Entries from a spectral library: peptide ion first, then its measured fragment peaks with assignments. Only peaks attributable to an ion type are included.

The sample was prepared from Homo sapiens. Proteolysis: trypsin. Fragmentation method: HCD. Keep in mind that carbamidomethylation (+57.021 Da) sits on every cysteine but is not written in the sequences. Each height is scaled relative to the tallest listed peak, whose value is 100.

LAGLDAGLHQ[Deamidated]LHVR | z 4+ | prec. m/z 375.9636
960.538,10 [y8]
903.522,3 [y7]
790.434,50 [y6]
658.859,29 [y12^2]
653.376,51 [y5]
649.852,3 [y12-H2O^2]
630.349,11 [y11^2]
621.339,3 [y11-H2O^2]
573.807,100 [y10^2]
565.299,14 [y10-NH3^2]
564.802,14 [y10-H2O^2]
524.332,37 [y4]
516.293,61 [y9^2]
480.774,34 [y8^2]
470.263,3 [b5]
463.255,6 [y13^3]
452.264,9 [y7^2]
437.217,3 [internal GLHQ[Deamidated]]
411.248,21 [y3]
395.721,70 [y6^2]
380.193,4 [internal LHQ[Deamidated]]
379.210,4 [internal AGLH]
357.177,8 [internal AGLD]
344.530,3 [y9^3]
308.172,4 [internal GLH]
286.140,14 [internal GLD]
274.188,14 [y2]
267.110,5 [internal HQ[Deamidated]]
251.151,4 [internal LH]
244.094,20 [internal DAG]
242.150,9 [b3]
229.119,7 [internal LD]
201.124,4 [internal LD-CO]
187.072,7 [internal DA]
185.129,17 [b2]
175.120,22 [y1]
171.113,17 [internal GL]
159.077,7 [internal DA-CO]
157.134,38 [a2]
143.118,76 [internal GL-CO]
129.066,6 [internal AG]
110.072,24 [H immonium]
Estimated confidence: 0.99

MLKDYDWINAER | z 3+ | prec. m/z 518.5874
952.420,12 [b7]
788.399,6 [y6]
766.342,13 [b6]
655.308,5 [y10^2]
651.314,4 [b5]
602.327,23 [y5]
522.219,7 [internal KDYD]
489.241,100 [y4]
472.215,15 [y4-NH3]
375.197,18 [y3]
304.161,6 [y2]
244.129,5 [internal KD]
228.135,13 [internal IN]
217.137,20 [a2]
186.088,5 [internal NA]
175.119,41 [y1]
159.092,47 [W immonium]
158.092,8 [y1-NH3]
136.076,59 [Y immonium]
104.053,15 [M immonium]
102.055,9 [E immonium]
Estimated confidence: 0.99